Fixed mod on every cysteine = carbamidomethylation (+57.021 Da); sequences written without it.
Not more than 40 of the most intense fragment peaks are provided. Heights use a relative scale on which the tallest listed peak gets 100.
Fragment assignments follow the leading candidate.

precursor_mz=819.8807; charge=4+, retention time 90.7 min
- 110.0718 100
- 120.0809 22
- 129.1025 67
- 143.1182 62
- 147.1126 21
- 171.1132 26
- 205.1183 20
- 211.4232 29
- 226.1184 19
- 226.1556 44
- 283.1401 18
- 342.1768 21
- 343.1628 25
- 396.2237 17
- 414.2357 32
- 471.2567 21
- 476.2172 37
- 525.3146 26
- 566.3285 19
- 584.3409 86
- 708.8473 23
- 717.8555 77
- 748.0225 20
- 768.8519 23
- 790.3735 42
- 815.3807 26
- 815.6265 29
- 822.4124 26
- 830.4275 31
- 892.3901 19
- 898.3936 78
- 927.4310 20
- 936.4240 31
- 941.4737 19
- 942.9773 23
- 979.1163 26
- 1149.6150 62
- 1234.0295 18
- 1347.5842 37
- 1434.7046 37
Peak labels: 110.0718 = imm(H), 143.1182 = a2, 171.1132 = b2, 205.1183 = y2, 226.1556 = int. PK, 342.1768 = y3, 343.1628 = b4, 414.2357 = int. GDKL, 471.2567 = b5, 566.3285 = b6-H2O, 584.3409 = b6, 708.8473 = y13-H2O++, 717.8555 = y13++, 790.3735 = y7, 815.3807 = parent-H2O++++, 815.6265 = parent-NH3++++, 830.4275 = y15++, 898.3936 = y24+++, 927.4310 = y8, 979.1163 = b27+++, 1234.0295 = y22++, 1434.7046 = y13
Peptide call: AVGDKLPECEADDGCPKPPEIAHGYVEHSV
Confidence: 90%
Mods: only the fixed ones
Formula: C140H214N38O49S2
Calculated mass: 3275.4863 Da
Error: +2.2 ppm
Cleavages seen: 11 of 29
Protein: Haptoglobin (HP, P00738)
Position in protein: 78-107
Protein's organism: Homo sapiens
Neutral mass: 3275.494 Da

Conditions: The sample is from Homo sapiens. Sample conditions: material: stimulated saliva; extract: LysC and trypsin digest; method: nano-LC C18 reversed phase, Q Exactive HF, top12 DDA HCD. The experiment used HCD for fragmentation.